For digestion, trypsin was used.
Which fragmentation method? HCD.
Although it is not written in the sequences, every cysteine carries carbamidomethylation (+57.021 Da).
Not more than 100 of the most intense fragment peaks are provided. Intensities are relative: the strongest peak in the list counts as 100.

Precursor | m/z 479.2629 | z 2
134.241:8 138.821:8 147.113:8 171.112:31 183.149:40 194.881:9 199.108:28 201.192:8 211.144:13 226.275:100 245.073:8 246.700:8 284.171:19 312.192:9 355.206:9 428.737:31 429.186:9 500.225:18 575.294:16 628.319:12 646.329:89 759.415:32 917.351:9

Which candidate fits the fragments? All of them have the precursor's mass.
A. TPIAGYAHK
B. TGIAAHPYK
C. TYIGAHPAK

Option A.

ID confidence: secure
Peak assignments: 147.11 y1, 171.11 a2, 183.15 internal PI-CO, 199.11 b2, 211.14 internal PI, 284.17 y2, 312.19 b3, 355.21 y3, 428.74 y8++, 429.19 internal GYAH, 575.29 y5, 646.33 y6, 759.42 y7